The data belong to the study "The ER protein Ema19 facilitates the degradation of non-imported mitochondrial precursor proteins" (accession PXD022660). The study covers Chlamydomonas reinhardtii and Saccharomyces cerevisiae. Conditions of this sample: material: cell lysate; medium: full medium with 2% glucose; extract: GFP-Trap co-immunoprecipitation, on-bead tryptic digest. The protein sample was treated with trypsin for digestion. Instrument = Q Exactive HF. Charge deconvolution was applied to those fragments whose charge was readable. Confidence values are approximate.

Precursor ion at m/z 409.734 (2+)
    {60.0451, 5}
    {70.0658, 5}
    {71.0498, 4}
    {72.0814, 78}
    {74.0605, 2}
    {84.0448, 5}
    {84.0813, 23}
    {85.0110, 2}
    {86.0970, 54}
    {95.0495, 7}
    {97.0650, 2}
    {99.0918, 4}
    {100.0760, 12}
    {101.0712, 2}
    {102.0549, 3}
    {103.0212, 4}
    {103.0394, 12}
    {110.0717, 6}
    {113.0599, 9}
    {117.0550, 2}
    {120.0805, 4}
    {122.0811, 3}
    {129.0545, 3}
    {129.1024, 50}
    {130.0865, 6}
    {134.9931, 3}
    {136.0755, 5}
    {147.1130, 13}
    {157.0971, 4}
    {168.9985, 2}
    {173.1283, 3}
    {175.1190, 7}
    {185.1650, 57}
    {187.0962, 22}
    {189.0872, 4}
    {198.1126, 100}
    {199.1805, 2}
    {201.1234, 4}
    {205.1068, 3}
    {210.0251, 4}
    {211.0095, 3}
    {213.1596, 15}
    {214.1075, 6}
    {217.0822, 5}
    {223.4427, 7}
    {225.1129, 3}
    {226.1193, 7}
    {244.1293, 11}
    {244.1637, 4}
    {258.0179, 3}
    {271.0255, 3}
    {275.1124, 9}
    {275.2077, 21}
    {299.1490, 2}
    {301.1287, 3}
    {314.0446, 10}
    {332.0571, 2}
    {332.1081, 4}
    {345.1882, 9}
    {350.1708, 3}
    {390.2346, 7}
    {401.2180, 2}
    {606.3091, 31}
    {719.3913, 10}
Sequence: VLSEDKK [0.60]; VIEDSKK [0.35]
Measured neutral mass: 817.453 Da
Matched peaks for the leading candidate:
72.08 imm. V
185.17 a2
86.10 imm. L/I
129.10 y1-H2O
606.31 y5
84.08 imm. K-NH3
275.21 y2
213.16 b2
147.11 y1
244.13 int DK
719.39 y6
390.23 y3
130.09 y1-NH3
217.08 int SE
84.04 imm. E-H2O
60.05 imm. S
332.11 int SED
201.12 int LS
189.09 int SE-CO
102.05 imm. E
173.13 int LS-CO
401.22 parent-NH3++